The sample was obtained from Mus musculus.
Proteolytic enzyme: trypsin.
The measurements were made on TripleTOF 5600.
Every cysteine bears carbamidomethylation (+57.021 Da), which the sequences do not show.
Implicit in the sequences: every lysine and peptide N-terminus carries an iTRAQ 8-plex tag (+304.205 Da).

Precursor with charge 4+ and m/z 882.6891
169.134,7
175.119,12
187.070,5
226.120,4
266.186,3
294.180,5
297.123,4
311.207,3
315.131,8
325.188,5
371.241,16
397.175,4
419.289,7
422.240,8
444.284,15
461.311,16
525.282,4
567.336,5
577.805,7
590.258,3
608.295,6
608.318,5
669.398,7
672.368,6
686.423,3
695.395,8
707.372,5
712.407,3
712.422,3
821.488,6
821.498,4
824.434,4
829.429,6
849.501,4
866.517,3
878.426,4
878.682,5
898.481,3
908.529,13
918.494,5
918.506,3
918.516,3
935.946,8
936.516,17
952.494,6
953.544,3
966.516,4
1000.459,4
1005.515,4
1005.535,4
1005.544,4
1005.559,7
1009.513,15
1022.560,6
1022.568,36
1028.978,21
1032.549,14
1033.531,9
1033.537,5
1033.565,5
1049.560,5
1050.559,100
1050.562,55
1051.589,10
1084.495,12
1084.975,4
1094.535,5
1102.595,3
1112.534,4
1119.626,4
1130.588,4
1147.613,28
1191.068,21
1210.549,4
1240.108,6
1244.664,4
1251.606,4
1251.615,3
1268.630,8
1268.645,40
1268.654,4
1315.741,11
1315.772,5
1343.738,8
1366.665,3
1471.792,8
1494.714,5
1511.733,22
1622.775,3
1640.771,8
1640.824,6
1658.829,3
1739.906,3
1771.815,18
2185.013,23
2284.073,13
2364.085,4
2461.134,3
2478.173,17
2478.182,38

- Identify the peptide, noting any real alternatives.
  1. RPQYSNPPVQGEVMEGADNQGAGEQGRPVR | 0.99

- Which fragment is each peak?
  1050.562	b6
1268.645	y12
2478.182	y24
1022.568	a6
1147.613	b7
2185.013	y21
1511.733	y15
1191.068	y23++
1028.978	y20++
1771.815	y17
936.516	b5
461.311	b1
371.241	y3
1009.513	y10-NH3
1032.549	b6-H2O
2284.073	y22
908.529	a5
1084.495	y21-NH3++
175.119	y1
1315.741	a9
1471.792	b10
695.395	y6-NH3
422.240	PPVQ internal
935.946	y18++
1640.771	y16
1343.738	b9
315.131	QGE internal
577.805	y11++
669.398	b3-NH3
672.368	b9++
1640.824	b12-NH3
952.494	y9-NH3
829.429	b12++
1494.714	y15-NH3
567.336	y5-NH3
878.682	precursor-NH3++++ isotope
187.070	GE internal
325.188	PVQ internal
1033.537	b6-NH3
294.180	PPV internal
1000.459	y19++
1119.626	a7
824.434	y7-NH3
2364.085	y23-NH3
1244.664	b8
226.120	PQ internal
878.426	precursor-NH3++++
1251.606	b20++
1130.588	b7-NH3
590.258	PQYSN internal
712.422	y6
1251.615	y12-NH3
686.423	b3
1739.906	b13-NH3
918.506	b5-H2O
2461.134	y24-NH3
1622.775	y16-H2O
898.481	y8